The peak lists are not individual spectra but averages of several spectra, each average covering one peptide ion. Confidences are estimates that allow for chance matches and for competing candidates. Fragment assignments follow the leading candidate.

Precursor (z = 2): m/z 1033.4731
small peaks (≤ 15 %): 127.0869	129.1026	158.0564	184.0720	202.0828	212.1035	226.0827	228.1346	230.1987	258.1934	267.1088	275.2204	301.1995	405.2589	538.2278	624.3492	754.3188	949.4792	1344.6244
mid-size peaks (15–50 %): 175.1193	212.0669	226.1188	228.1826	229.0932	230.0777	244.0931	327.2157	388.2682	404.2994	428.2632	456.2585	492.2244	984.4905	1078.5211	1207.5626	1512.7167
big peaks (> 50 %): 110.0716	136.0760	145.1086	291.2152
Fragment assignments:
* 175.1193 = y1
* 949.4792 = y7
* 1078.5211 = y8
* 1207.5626 = y9
* 1344.6244 = y10
* 1512.7167 = y12
* 258.1934 = b1
* 327.2157 = b2-H3PO4
* 456.2585 = b3-H3PO4
* 624.3492 = b5-H3PO4
* 230.1987 = a1
* 984.4905 = parent-H3PO4++
* 267.1088 = internal HE
* 110.0716 = immonium H
* 136.0760 = immonium Y
* 145.1086 = whole tag
First choice: [+144.1021]-LS[+79.9663]EPAHEESIYFTYR - 99%
Matched intensity: 47%
Order taken from the database: S2-E3, P4-A5, S9-Y14

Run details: This sample is of Plasmodium falciparum origin. The fragmentation method was HCD.